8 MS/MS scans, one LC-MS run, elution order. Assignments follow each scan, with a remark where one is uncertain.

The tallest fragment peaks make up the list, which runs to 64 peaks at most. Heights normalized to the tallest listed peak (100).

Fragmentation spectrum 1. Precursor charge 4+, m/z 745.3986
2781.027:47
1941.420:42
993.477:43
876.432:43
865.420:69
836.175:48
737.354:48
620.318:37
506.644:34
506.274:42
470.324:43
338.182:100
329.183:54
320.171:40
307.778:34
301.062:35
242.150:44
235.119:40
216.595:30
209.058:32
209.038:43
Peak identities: {"y7": 865.420, "y8 +Q": 993.477, "b3 +TVH": 338.182, "b5 +PA": 506.274, "b3-H2O": 320.171}
First choice: TVHPAPPASTKVHGKTYVLQTSQNPYR via the M+1 peak
Assignment confidence: toss-up, 50%
Lower-ranked matches: TVHPAPPASTKVHGKTYVLQTSQNYPR via the M+1 peak (long shot, 5%)
Two adjacent residues could be the other way round.

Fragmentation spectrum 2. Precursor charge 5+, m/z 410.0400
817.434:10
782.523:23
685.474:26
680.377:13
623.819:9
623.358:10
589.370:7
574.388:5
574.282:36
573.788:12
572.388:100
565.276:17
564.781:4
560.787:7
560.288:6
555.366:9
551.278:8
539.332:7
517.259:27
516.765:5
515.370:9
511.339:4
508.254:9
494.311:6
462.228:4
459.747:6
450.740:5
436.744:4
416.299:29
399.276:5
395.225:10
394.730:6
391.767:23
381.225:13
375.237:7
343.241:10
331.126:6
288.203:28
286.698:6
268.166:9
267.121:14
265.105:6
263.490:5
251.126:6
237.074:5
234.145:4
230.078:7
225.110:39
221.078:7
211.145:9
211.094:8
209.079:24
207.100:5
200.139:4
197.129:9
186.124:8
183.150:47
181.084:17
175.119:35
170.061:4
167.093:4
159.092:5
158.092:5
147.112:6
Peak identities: {"y1 +R": 175.119, "y2 +L": 288.203, "y3 +K": 416.299, "y4 +V": 515.370, "y5 +G": 572.388, "y5++": 286.698, "y6 +I": 685.474, "y6++": 343.241, "y7 +P": 782.523, "y7++": 391.767, "b4": 511.339, "y1-NH3": 158.092, "y3-NH3": 399.276, "y3-NH3++": 200.139, "y5-NH3": 555.366, "b3-NH3": 381.225, "b4-NH3": 494.311, "b5-NH3": 623.358, "b6-NH3": 680.377, "b7-NH3": 817.434, "b8-NH3++": 459.747, "b9-H2O++": 516.765, "b9-NH3++": 517.259, "b10-H2O++": 573.788, "b10-NH3++": 574.282, "b11-NH3++": 623.819, "PI-CO internal": 183.150, "VP internal": 197.129, "PI internal": 211.145, "DN internal": 230.078, "PIG internal": 268.166, "TDN internal": 331.126}
First choice: QIRIEGHTDNVPIGVKLR via the M+1 peak
Assignment confidence: very likely, 90%

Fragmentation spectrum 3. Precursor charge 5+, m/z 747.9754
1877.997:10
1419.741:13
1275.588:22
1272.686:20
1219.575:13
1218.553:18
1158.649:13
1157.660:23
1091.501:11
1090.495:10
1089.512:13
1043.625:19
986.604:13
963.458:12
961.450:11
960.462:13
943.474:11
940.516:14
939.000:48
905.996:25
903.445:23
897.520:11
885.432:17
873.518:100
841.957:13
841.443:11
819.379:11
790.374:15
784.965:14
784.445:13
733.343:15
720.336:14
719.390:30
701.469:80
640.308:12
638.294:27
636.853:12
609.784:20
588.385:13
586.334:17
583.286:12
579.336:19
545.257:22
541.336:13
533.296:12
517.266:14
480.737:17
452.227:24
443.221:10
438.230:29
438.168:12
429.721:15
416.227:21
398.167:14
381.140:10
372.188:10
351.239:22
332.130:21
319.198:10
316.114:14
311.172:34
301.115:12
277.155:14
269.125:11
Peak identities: {"y3 +TAK": 319.198, "y5 +RI": 588.385, "y6 +I": 701.469, "y6++": 351.239, "y8 +GD": 873.518, "y9 +I": 986.604, "y10 +G": 1043.625, "y11 +N": 1157.660, "y11++": 579.336, "y12 +D": 1272.686, "y12++": 636.853, "y13 +F": 1419.741, "y17++": 939.000, "b4": 517.266, "b6 +TD": 733.343, "b7 +G": 790.374, "b8 +L": 903.445, "b8++": 452.227, "b9 +G": 960.462, "b9++": 480.737, "b10 +E": 1089.512, "b10++": 545.257, "b11 +E": 1218.553, "b11++": 609.784, "b12 +G": 1275.588, "b12++": 638.294, "b8-H2O": 885.432, "b8-H2O++": 443.221, "GPN internal": 269.125, "NGE internal": 301.115, "PVN internal": 311.172, "GEE internal": 316.114, "GEGK internal": 372.188, "EGPN internal": 398.167, "PNGEGK internal": 583.286, "PVNFFD internal": 720.336}
First choice: KHNHTDGLGEEGPNGEGKPVNFFDNGIGDIRITAK via the M+2 peak
Assignment confidence: likely, 70%
Lower-ranked matches: KHNHTDGLGEEGPN[Deamidated]GEGKPVNFFDNGIGDIRITAK via the M+1 peak (long shot, 25%)
The 1 Da shift has two readings: isotope or deamidation.

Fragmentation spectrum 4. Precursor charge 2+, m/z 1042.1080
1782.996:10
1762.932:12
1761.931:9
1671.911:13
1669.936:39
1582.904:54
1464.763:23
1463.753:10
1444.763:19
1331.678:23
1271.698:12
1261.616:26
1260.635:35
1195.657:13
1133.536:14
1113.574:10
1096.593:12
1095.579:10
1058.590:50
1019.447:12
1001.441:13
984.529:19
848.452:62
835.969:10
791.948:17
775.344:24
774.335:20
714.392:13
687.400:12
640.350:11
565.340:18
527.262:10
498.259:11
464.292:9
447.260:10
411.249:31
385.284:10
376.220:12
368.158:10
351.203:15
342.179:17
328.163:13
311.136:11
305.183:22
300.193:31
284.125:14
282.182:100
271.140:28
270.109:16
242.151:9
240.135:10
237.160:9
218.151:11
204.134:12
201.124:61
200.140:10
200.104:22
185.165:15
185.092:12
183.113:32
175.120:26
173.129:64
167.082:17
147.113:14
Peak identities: {"y1 +K": 147.113, "y2 +A": 218.151, "y3 +S": 305.183, "y4 +A": 376.220, "y5 +A": 447.260, "y12": 1271.698, "y15 +PTL": 1582.904, "y15++": 791.948, "y16 +S": 1669.936, "y17 +I": 1782.996, "b2 +VT": 201.124, "b3 +V": 300.193, "y2-H2O": 200.140, "b2-H2O": 183.113, "b3-H2O": 282.182, "a2": 173.129}
First choice: VTVISPTLNEALRQLAASAK via the M+1 peak
Assignment confidence: near certain, 99%

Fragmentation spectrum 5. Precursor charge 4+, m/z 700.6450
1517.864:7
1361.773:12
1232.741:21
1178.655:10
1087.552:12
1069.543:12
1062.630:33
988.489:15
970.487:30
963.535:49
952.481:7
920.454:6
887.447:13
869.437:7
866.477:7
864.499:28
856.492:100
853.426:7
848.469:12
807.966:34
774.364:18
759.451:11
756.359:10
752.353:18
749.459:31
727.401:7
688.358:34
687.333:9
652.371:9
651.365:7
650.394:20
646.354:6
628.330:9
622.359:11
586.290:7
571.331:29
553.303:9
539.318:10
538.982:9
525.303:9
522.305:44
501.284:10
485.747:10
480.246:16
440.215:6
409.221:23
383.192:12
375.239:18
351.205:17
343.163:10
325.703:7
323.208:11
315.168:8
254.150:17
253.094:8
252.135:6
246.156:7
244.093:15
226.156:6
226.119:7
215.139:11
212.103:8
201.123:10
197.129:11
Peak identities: {"y3 +FSR": 409.221, "y4 +I": 522.305, "y5 +K": 650.394, "y5++": 325.703, "y6 +V": 749.459, "y6++": 375.239, "y7 +D": 864.499, "y9 +VV": 1062.630, "y11 +GI": 1232.741, "y12 +E": 1361.773, "y14 +GV": 1517.864, "y14++": 759.451, "y15++ +P": 807.966, "y15+++": 538.982, "y16++ +P": 856.492, "y16+++": 571.331, "b3 +AGD": 244.093, "b4 +V": 343.163, "b6 +KD": 586.290, "b7 +T": 687.333, "b8 +S": 774.364, "b9 +L": 887.447, "b10 +T": 988.489, "b11 +V": 1087.552, "b8-H2O": 756.359, "b9-H2O": 869.437, "b10-H2O": 970.487, "b10-H2O++": 485.747, "b11-H2O": 1069.543, "a4": 315.168, "VP internal": 197.129, "SL internal": 201.123, "LT internal": 215.139, "PPG internal": 252.135, "PGV internal": 254.150, "VPPG internal": 351.205, "PGVE internal": 383.192, "PGVEG internal": 440.215, "PPGVE internal": 480.246, "PGVEGI internal": 553.303, "y15+++ 13C": 539.318}
First choice: AGDVKDTSLTVPPGVEGIVVDVKIFSR via the M+1 peak
Assignment confidence: near certain, 99%

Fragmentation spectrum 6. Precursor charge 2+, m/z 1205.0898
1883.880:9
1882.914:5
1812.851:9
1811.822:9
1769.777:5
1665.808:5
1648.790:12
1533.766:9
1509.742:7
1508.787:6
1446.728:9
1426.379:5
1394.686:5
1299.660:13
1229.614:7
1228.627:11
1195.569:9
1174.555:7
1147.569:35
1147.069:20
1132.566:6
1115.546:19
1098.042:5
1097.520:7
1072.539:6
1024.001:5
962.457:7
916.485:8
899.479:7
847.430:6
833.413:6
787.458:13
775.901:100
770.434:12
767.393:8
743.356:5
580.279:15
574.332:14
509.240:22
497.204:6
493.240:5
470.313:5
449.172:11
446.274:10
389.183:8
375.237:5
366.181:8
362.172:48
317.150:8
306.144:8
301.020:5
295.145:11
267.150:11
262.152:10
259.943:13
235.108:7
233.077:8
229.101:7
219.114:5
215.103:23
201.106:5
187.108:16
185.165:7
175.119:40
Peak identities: {"y1 +R": 175.119, "y2 +S": 262.152, "y3 +L": 375.237, "y4 +A": 446.274, "y5 +Q": 574.332, "y7 +GR": 787.458, "y8 +E": 916.485, "y10 +SE": 1132.566, "y14++": 775.901, "y15 +D": 1665.808, "y15++": 833.413, "y18++ +FAY": 1024.001, "y19++ +F": 1097.520, "y20++ +V": 1147.069, "b2 +DV": 215.103, "b3 +F": 362.172, "b4 +F": 509.240, "b5 +A": 580.279, "y7-NH3": 770.434, "y8-NH3": 899.479, "y10-NH3": 1115.546, "y11-NH3": 1228.627, "y12-NH3": 1299.660, "y13-NH3": 1446.728, "y14-NH3": 1533.766, "y14-NH3++": 767.393, "y15-NH3": 1648.790, "y17-NH3": 1882.914, "a2": 187.108, "precursor-H2O++": 1195.569, "FA internal": 219.114, "AY internal": 235.108, "FF-CO internal": 267.150, "FF internal": 295.145, "SFA internal": 306.144, "FFA internal": 366.181, "FAYD internal": 497.204, "y20++ 13C": 1147.569}
First choice: DVFFAYDSFAISEEGRQALSR via the M+1 peak
Assignment confidence: near certain, 99%

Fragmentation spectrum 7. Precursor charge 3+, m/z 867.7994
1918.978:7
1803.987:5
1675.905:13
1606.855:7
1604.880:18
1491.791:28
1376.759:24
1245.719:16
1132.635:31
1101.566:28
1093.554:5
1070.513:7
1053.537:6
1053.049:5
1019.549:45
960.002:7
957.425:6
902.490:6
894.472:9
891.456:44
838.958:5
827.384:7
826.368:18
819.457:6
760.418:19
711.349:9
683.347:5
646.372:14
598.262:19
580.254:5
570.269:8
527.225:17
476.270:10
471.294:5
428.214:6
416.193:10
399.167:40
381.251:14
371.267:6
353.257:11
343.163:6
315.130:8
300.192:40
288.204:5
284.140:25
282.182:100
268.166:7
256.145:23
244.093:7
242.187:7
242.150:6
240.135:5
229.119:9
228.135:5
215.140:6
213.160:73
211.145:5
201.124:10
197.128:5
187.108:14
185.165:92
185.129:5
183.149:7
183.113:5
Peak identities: {"y2 +IR": 288.204, "y4 +GM": 476.270, "y6 +GL": 646.372, "y7 +N": 760.418, "y8 +M": 891.456, "y9 +K": 1019.549, "y10 +L": 1132.635, "y11 +L": 1245.719, "y12 +M": 1376.759, "y13 +D": 1491.791, "y14 +L": 1604.880, "y15 +A": 1675.905, "y16++ +Q": 902.490, "y17 +D": 1918.978, "y17++": 960.002, "y18++ +W": 1053.049, "y19++ +P": 1101.566, "b2 +LV": 213.160, "b3 +S": 300.192, "b3-H2O": 282.182, "b4-H2O": 381.251, "a2": 185.165, "AL internal": 185.129, "VS internal": 187.108, "VP internal": 197.128, "LD-CO internal": 201.124, "GLG internal": 228.135, "LD internal": 229.119, "LK internal": 242.187, "DQ internal": 244.093, "PW-CO internal": 256.145, "PW internal": 284.140, "DQA internal": 315.130, "PWD internal": 399.167, "DQAL internal": 428.214, "PWDQ internal": 527.225, "PWDQA internal": 598.262, "PWDQAL internal": 711.349}
First choice: LVSVPWDQALDMLLKMNGLGMIR via the M+1 peak
Assignment confidence: near certain, 99%

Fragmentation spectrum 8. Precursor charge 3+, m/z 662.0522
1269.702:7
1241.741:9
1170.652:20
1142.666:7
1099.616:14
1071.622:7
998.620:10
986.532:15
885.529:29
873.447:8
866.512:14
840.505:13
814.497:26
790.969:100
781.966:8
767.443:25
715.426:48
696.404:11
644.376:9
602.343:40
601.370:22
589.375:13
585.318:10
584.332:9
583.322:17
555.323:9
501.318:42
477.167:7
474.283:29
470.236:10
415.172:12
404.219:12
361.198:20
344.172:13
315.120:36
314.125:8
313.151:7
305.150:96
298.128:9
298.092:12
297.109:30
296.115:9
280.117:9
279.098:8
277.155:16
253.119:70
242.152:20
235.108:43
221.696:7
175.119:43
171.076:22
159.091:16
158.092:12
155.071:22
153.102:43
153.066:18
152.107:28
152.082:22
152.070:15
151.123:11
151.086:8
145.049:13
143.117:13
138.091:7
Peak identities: {"y1 +R": 175.119, "y2 +W": 361.198, "y3 +L": 474.283, "y4 +Q": 602.343, "y5 +L": 715.426, "y6 +V": 814.497, "y7 +A": 885.529, "y8 +L": 998.620, "y13++": 790.969, "y14++ +V": 840.505, "b2 +[Formyl]-YL": 305.150, "b3 +V": 404.219, "b7": 873.447, "b8 +L": 986.532, "b9 +L": 1099.616, "b10 +A": 1170.652, "y1-NH3": 158.092, "y2-NH3": 344.172, "y4-H2O": 584.332, "y4-NH3": 585.318, "y13-H2O++": 781.966, "a2": 277.155, "a9": 1071.622, "a10": 1142.666, "LQ internal": 242.152, "PSRE internal": 470.236, "PSREL internal": 583.322, "PSRELL internal": 696.404, "immonium W": 159.091}
First choice: [Formyl]-YLVPSRELLAVLQLWR
Assignment confidence: very likely, 85%

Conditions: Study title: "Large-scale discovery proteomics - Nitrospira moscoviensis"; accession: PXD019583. Source organism: Nitrospira moscoviensis. Conditions of this sample: strain: M-1; genome: NZ_CP011801.1; material: cells; medium: NOB mineral salts medium with nitrite; setting: membrane bioreactor, steady state; extract: membrane protein fraction (DDM solubilised). Cleavage enzyme: trypsin. What were the spectra measured on? Q Exactive.